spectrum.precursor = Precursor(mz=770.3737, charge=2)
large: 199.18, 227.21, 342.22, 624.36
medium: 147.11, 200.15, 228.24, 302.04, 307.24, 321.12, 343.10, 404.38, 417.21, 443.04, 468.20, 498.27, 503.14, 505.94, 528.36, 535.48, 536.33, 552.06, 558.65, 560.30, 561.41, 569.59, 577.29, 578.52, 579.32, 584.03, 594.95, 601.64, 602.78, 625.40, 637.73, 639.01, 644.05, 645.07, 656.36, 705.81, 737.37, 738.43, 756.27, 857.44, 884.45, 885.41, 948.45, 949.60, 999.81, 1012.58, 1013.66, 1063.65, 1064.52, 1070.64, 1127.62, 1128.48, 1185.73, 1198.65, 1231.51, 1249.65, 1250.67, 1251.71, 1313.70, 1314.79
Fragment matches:
m/z 147.11: y1
m/z 199.18: a2
m/z 227.21: b2
m/z 321.12: y3
m/z 342.22: b3
m/z 443.04: y8^2+
m/z 468.20: y4
m/z 528.36: b5
m/z 624.36: y6
m/z 625.40: y6 isotope
m/z 656.36: b7
m/z 737.37: y7
m/z 884.45: y8
m/z 885.41: y8 isotope
m/z 1012.58: y10
m/z 1013.66: y10 isotope
m/z 1127.62: y11
m/z 1128.48: y11 isotope
m/z 1198.65: y12
m/z 1313.70: y13
m/z 1314.79: y13 isotope
Candidate sequences:
1. LIDADGAM(ox)LGVM(ox)SSK: 99%
Calculated monoisotopic mass: 1538.7320 Da
Matched intensity: 48%
Bond coverage: 10 of 14
Source protein: Translation initiation factor IF-3 (infC, B8I6V5)
Species: Ruminiclostridium cellulolyticum
Order taken from the database: G6-A7, G10-V11

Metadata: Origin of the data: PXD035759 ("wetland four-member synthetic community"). The sample: organism: Ruminiclostridium cellulolyticum + Desulfovibrio vulgaris + Methanospirillum hungatei + Methanosaeta concilii; strain: H10 + Hildenborough + JF-1 + GP6; material: cells (quad-culture cell pellet); medium: modified VM medium with 10 g/L cellulose. Enzymatic digestion was performed using trypsin. Acquired on LTQ Orbitrap Elite with HCD. Expect fragment mass errors of up to 0.5 m/z.